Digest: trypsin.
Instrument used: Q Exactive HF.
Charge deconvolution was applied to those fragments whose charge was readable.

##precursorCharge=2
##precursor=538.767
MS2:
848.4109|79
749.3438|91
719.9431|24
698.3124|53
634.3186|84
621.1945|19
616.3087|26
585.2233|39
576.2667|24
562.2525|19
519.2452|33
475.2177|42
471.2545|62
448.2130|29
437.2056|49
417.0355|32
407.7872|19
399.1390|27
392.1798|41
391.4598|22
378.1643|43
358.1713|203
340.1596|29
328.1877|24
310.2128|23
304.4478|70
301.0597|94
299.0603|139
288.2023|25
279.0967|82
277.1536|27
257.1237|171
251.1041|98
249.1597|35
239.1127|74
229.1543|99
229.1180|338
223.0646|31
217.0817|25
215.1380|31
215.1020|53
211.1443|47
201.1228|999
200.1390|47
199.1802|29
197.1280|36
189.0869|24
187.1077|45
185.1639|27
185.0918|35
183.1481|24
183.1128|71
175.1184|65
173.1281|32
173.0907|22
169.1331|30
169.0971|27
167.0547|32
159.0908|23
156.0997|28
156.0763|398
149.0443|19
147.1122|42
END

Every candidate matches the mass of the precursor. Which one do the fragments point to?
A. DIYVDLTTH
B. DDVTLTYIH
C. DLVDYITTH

Select C (DLVDYITTH). Matches among the b and y ions: 7 for A, 1 for B and 9 for C.

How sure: 99%
Marked peaks:
156.0763,y1
257.1237,y2
358.1713,y3
471.2545,y4
634.3186,y5
749.3438,y6
848.4109,y7
229.1180,b2
328.1877,b3
239.1127,y2-H2O
340.1596,y3-H2O
616.3087,y5-H2O
201.1228,a2
187.1077,VD-CO internal
197.1280,IT-H2O internal
215.1020,VD internal
215.1380,IT internal
249.1597,YI-CO internal
251.1041,DY-CO internal
277.1536,YI internal
279.0967,DY internal
378.1643,VDY internal
392.1798,DYI internal